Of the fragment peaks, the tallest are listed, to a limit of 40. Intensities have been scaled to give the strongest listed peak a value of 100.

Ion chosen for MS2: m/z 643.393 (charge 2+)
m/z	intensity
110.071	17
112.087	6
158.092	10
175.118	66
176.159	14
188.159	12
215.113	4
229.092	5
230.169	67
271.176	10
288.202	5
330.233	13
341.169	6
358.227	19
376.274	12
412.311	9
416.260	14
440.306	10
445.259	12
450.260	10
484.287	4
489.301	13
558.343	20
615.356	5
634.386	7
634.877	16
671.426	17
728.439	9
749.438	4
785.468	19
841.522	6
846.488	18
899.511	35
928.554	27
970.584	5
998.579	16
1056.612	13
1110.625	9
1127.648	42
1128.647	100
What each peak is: 112.087 = imm. R-NH3, 158.092 = y1-NH3, 175.118 = y1, 229.092 = int. NN, 230.169 = intact tag, 271.176 = y2-NH3, 288.202 = y2, 330.233 = a1, 358.227 = b1, 445.259 = b2, 484.287 = y4-NH3, 558.343 = b3, 615.356 = y5, 634.386 = parent-H2O++, 634.877 = parent-NH3++, 671.426 = b4, 728.439 = y6, 785.468 = b5, 841.522 = y7, 899.511 = b6, 928.554 = y8, 970.584 = a7, 998.579 = b7
Peptide call: [TMT6plex]-QSLLNNVIR (0.99)
PTMs: a TMT 6/10/11-plex tag on the N-terminus
Explained intensity: 57%
Cleavages seen: 8 of 8
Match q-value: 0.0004
From protein: ELMO domain-containing protein (NEMVEDRAFT_v1g171873, A7SLG8)
Organism: Nematostella vectensis
Order taken from the database: none

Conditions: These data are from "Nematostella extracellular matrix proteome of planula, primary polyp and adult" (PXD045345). Organism of origin: Nematostella vectensis. Sample details: material: decellularized mesoglea (extracellular matrix). Peptides were generated by digestion with trypsin. For these measurements the instrument was Q Exactive.